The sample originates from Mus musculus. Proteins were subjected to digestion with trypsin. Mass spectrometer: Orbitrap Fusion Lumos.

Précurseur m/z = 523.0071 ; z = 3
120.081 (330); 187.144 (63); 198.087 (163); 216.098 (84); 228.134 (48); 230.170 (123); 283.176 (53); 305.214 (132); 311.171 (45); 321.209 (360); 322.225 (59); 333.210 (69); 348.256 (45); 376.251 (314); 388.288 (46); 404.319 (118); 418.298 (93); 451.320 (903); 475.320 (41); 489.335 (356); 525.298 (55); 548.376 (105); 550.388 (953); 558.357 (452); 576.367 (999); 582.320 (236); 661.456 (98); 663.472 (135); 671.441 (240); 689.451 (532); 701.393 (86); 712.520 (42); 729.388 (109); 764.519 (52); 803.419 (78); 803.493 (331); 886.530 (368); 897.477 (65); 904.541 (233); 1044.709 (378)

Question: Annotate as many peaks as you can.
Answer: 198.087 = int NT-H2O, 216.098 = int NT, 228.134 = int IN, 305.214 = cleaved tag, 348.256 = a1, 376.251 = b1, 451.320 = y1, 489.335 = b2, 548.376 = a3, 550.388 = y2, 558.357 = b3-H2O, 576.367 = b3, 661.456 = a4, 663.472 = y3, 671.441 = b4-H2O, 689.451 = b4, 764.519 = y4, 803.493 = b5, 886.530 = b6-H2O, 904.541 = b6

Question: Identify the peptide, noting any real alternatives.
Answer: [+304.2071]-ALSINTLVK[+304.2071]
How sure: 0.99
Could also be: none close

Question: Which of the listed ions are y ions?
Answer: y1, y2, y3 and y4.